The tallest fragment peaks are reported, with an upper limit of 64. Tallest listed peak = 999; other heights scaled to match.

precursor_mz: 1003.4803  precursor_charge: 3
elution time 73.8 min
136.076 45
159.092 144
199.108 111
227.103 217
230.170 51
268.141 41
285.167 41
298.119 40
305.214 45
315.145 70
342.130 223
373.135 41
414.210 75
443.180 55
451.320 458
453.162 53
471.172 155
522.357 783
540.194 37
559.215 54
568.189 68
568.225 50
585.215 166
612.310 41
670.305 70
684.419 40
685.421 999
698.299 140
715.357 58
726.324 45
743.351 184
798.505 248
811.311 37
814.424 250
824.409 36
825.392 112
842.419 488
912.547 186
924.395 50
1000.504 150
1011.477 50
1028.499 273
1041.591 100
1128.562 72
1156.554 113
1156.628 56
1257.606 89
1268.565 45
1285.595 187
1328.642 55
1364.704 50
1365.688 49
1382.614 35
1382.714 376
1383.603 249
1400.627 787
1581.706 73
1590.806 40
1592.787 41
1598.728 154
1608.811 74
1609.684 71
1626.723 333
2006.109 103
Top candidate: QREPTMVWQEDPEPEDENLYAK[+304.2071] - confident
Modified residues: a TMTpro tag on K22
Error: -0.1 ppm
Cleavages seen: 17 of 21
Organism: Rattus norvegicus
Fragment matches: 136.076 (imm Y) | 159.092 (imm W) | 199.108 (PT internal) | 227.103 (EP internal) | 268.141 (b2-NH3) | 285.167 (b2) | 305.214 (tag ion) | 315.145 (WQ internal) | 342.130 (EDP internal) | 373.135 (QED internal) | 414.210 (b3) | 451.320 (y1) | 471.172 (EDPE internal) | 522.357 (y2) | 559.215 (WQED internal) | 568.225 (PEPED internal) | 585.215 (PEDEN internal) | 612.310 (b5) | 685.421 (y3) | 698.299 (PEDENL internal) | 715.357 (a6) | 726.324 (b6-NH3) | 743.351 (b6) | 798.505 (y4) | 814.424 (a7) | 824.409 (b7-H2O) | 825.392 (b7-NH3) | 842.419 (b7) | 912.547 (y5) | 1000.504 (a8) | 1011.477 (b8-NH3) | 1028.499 (b8) | 1041.591 (y6) | 1128.562 (a9) | 1156.554 (b9) | 1156.628 (y7) | 1257.606 (a10) | 1268.565 (b10-NH3) | 1285.595 (b10) | 1364.704 (y9-H2O) | 1365.688 (y9-NH3) | 1382.614 (b11-H2O) | 1382.714 (y9) | 1383.603 (b11-NH3) | 1400.627 (b11) | 1590.806 (y11-H2O) | 1598.728 (a13) | 1608.811 (y11) | 1609.684 (b13-NH3) | 1626.723 (b13)

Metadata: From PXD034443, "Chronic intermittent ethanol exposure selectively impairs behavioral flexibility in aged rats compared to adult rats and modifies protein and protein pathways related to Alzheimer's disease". Sample origin: Rattus norvegicus. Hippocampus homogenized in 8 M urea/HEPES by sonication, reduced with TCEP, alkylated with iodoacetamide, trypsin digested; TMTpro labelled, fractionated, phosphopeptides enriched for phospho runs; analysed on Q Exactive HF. Experimental condition: material: hippocampus; time: young adult (8 weeks old at start); tmt mix: ethanol gavage and water gavage rats; fraction: 3. The proteins had been digested by trypsin. Acquisition was done on Q Exactive HF.